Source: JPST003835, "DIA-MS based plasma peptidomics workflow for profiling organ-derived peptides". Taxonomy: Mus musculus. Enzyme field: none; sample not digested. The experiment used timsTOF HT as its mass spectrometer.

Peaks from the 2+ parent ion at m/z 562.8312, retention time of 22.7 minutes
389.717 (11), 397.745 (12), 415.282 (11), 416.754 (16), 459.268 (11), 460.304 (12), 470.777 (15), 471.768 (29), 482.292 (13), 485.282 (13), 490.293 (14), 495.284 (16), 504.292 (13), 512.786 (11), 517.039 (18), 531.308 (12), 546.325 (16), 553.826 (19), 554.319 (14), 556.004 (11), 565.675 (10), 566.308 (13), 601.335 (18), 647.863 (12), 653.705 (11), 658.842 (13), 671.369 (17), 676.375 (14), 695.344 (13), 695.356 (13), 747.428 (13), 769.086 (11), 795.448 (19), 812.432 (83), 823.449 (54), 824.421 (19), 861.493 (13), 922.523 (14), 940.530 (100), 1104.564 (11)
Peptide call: AIKTKNFGFV [90%]
Mods: none
Share of listed intensity explained: 34%
Bonds covered: 3 of 9
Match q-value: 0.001
Observed mass: 1123.648 Da
Order not fixed by the main ion series: A1-I2, T4-F9
Peak assignments: b9-H2O++ at 495.28, b9++ at 504.29, parent-H2O++ at 553.83, parent-NH3++ at 554.32, y7 at 812.43, y8-H2O at 922.52, y8 at 940.53